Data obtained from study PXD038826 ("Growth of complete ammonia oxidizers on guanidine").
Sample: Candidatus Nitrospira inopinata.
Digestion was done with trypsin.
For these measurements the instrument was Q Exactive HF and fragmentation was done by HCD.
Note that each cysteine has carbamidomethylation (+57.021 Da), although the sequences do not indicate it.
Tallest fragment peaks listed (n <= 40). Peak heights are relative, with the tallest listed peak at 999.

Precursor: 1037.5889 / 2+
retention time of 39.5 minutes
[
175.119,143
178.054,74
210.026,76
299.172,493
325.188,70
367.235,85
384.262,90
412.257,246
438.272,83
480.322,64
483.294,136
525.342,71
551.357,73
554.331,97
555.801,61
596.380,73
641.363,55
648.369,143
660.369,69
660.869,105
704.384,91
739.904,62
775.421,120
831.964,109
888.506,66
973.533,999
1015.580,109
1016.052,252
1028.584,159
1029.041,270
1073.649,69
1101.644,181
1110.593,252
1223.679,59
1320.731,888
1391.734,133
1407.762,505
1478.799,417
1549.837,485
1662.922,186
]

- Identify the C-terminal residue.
  Arginine (R).

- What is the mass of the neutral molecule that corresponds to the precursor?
  From (m/z − 1.00728) × 2 we get 2073.163 Da.

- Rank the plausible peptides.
  IGQLLAASPLHPVETATTVR [very strong, 99%]

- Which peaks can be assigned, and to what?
  175.119: y1
648.369: y6
973.533: y9
1110.593: y10
555.801: y10++
1223.679: y11
1320.731: y12
660.869: y12++
1407.762: y13
704.384: y13++
1478.799: y14
739.904: y14++
1549.837: y15
775.421: y15++
1662.922: y16
831.964: y16++
888.506: y17++
299.172: b3
412.257: b4
525.342: b5
596.380: b6
1101.644: b11
384.262: a4
1073.649: a11
1028.584: p-H2O++